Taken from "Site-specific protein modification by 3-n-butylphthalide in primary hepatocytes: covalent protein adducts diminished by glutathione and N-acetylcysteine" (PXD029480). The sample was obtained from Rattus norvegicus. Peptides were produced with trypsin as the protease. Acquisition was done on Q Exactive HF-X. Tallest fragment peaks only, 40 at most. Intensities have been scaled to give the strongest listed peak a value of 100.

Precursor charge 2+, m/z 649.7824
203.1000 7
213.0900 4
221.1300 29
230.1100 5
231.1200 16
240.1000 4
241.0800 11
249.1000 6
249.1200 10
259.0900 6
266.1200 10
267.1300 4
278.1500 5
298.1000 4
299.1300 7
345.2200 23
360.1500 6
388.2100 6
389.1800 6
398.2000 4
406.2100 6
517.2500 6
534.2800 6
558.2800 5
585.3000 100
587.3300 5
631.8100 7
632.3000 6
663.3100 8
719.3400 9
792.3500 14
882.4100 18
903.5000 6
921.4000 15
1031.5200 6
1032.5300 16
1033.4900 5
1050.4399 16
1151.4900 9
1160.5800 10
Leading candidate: FTEEEEQQMK [99%]
Precursor error: +0.5 ppm
Share of listed intensity explained: 31%
From protein: Proline dehydrogenase (Prodh, F1MAR6)
Residues: 374-383
Identified fragments: 221.1300 = a2, 249.1200 = b2, 278.1500 = y2, 360.1500 = b3-H2O, 389.1800 = y3-NH3, 406.2100 = y3, 517.2500 = y4-NH3, 534.2800 = y4, 663.3100 = y5, 792.3500 = y6, 921.4000 = y7, 1050.4399 = y8, 1151.4900 = y9